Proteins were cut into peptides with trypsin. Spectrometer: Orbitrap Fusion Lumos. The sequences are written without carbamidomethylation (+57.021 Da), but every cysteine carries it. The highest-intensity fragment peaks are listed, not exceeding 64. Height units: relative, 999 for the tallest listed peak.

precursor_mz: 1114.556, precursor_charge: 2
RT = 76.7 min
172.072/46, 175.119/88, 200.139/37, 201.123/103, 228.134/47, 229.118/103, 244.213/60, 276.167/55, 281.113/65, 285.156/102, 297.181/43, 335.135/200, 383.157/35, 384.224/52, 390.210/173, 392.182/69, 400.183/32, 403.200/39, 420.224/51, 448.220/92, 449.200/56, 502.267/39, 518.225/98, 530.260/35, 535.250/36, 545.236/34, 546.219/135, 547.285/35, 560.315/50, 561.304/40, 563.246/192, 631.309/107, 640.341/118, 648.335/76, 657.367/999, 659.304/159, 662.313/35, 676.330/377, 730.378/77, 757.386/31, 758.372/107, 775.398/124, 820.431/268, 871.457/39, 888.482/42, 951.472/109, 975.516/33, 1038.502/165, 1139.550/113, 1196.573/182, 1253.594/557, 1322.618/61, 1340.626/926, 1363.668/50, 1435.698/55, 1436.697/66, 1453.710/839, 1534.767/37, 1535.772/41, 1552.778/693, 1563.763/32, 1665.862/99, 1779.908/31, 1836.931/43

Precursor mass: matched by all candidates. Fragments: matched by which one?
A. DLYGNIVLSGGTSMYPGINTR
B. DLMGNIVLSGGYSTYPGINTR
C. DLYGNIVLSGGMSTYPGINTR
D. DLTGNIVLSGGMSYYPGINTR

Chosen: A (DLYGNIVLSGGTSMYPGINTR).

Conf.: 99%
Explained peaks: y1 at 175.119, y2 at 276.167, y3 at 390.210, y5 at 560.315, y6 at 657.367, y7 at 820.431, y8 at 951.472, y9 at 1038.502, y10 at 1139.550, y11 at 1196.573, y12 at 1253.594, y13 at 1340.626, y14 at 1453.710, y15 at 1552.778, y16 at 1665.862, y17 at 1779.908, y18 at 1836.931, b2 at 229.118, b3 at 392.182, b4 at 449.200, b5 at 563.246, b6 at 676.330, b7 at 775.398, b8 at 888.482, b9 at 975.516, y6-NH3 at 640.341, y13-H2O at 1322.618, y14-H2O at 1435.698, y15-H2O at 1534.767, b5-H2O at 545.236, b5-NH3 at 546.219, b6-NH3 at 659.304, b7-H2O at 757.386, b7-NH3 at 758.372, b8-NH3 at 871.457, a2 at 201.123, a5 at 535.250, a6 at 648.335, internal-GN at 172.072, internal-NI-CO at 200.139, internal-NI at 228.134, internal-GNI at 285.156, internal-YGN at 335.135, internal-GNIV at 384.224, internal-LYGN at 448.220, y14-H2O 13C at 1436.697, y15-H2O 13C at 1535.772